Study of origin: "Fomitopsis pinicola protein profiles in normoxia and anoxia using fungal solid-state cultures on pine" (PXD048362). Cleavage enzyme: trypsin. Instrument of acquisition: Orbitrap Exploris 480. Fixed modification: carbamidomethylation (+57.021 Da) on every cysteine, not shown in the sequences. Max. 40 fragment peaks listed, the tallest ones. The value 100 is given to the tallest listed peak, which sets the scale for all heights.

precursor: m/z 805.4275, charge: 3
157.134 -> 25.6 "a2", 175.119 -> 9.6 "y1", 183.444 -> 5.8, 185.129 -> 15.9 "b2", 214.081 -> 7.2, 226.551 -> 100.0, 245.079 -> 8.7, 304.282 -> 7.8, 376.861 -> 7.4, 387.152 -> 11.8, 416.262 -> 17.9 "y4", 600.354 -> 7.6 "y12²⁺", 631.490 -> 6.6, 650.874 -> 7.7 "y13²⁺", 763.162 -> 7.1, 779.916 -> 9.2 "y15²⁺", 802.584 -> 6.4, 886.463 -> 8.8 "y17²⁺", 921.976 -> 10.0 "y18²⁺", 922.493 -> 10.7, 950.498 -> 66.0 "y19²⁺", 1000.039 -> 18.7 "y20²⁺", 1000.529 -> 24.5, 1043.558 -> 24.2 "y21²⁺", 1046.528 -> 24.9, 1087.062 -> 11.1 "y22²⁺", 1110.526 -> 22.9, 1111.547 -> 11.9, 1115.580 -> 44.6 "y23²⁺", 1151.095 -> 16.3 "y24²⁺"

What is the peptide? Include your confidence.
IAGSSVGANVEETGRVLSVGDGIAR (high, 99%)

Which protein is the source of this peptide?
ATP synthase subunit alpha (DAEQUDRAFT_696683, A0A165MIZ7, Daedalea quercina), residues 51 to 75 (other genes whose proteins hold it: 1).

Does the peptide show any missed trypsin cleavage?
The enzyme failed to cut after R15, giving a count of 1.

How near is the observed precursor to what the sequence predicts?
Theoretical m/z = 805.4260, thus error = +1.9 ppm.